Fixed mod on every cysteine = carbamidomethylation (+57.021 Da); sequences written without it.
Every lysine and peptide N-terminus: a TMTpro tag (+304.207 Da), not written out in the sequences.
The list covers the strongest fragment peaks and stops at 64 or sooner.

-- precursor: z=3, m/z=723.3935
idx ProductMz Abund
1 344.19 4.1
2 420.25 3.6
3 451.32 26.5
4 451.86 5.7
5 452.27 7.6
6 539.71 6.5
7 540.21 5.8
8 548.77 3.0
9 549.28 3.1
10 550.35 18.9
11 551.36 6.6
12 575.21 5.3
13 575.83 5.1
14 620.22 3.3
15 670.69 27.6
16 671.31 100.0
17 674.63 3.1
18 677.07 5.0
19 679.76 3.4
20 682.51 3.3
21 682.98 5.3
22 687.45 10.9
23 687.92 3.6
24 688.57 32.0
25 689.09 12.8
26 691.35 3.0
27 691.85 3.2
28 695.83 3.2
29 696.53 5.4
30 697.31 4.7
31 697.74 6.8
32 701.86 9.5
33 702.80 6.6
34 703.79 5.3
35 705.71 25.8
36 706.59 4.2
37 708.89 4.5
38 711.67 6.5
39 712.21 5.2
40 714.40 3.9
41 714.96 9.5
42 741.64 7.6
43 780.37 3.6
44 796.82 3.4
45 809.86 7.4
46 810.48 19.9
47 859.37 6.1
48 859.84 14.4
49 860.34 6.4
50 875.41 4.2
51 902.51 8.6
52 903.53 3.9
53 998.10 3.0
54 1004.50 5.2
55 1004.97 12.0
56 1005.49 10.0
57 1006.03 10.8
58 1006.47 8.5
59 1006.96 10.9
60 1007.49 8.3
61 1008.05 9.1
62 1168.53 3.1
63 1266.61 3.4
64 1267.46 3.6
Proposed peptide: DLSCTQSAVSQHVK
P(correct): 0.99
Formula: C79[13C]14H156N22[15N]4O30S
Matched intensity: 18%
Backbone bonds with an ion: 8 of 13
From protein: Chromosome initiation inhibitor (KY5_0328c, A0A291Q1I1)
Residues: 62-75
Order not fixed by the main ion series: L2-S3, T5-S7, A8-V9, S10-Q11
Peak annotations: b1 (420.25), y1 (451.32), b7^2 (548.77), y2 (550.35), y2 iso1 (551.36), b3 (620.22), y3 (687.45), b4 (780.37), b13^2 (859.84), y5 (902.51), y5 iso1 (903.53), b9 (1266.61)

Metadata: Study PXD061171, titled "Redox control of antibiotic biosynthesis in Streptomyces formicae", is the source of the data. Species sampled: Streptomyces formicae. The sample: material: whole-cell biomass; medium: SFM agar; time: 5 days growth. The peptides come from proteins digested with trypsin. Fragment spectra were generated by CID and measured on Orbitrap Eclipse. MS2 resolution: low (0.5 m/z tolerance).